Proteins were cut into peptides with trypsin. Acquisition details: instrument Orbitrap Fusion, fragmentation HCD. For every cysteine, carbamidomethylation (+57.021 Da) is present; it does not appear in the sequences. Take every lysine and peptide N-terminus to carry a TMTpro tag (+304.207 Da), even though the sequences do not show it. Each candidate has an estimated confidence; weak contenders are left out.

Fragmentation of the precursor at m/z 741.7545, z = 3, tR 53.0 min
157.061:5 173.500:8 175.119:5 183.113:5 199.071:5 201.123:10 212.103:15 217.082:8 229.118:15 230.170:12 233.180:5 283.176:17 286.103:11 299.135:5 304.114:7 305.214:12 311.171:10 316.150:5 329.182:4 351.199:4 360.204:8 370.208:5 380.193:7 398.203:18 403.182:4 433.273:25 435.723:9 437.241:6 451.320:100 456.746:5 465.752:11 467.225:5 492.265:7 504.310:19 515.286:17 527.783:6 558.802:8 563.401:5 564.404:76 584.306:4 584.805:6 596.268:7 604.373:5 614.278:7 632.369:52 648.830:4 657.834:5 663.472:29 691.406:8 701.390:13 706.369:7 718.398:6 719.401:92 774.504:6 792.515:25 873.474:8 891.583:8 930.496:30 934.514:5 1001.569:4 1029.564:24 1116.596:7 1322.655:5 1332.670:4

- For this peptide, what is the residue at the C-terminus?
  That is lysine (K).

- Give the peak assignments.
  internal SE-H2O: 199.071
internal EV-CO: 201.123
internal PGG: 212.103
internal SE: 217.082
internal EV: 229.118
internal SSE-H2O: 286.103
internal SPGG: 299.135
internal SSE: 304.114
tag ion: 305.214
internal PGGV: 311.171
internal SEV: 316.150
internal PGGVS: 398.203
internal VSSE: 403.182
b1+: 433.273
y1+: 451.320
b2+: 504.310
y2+: 564.404
a3+: 604.373
b3+: 632.369
y3+: 663.472
a4+: 691.406
b4-H2O+: 701.390
b4+: 719.401
y4-H2O+: 774.504
y4+: 792.515
b6+: 873.474
y5+: 891.583
b7+: 930.496
a8+: 1001.569
b8+: 1029.564
b9+: 1116.596
b11+: 1332.670

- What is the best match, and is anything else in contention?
  1) QAQSPGGVSSEVEVLK, 99%

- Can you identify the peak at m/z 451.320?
  mz=451.320; ion=y1+; description=the last residue (K), charge 1+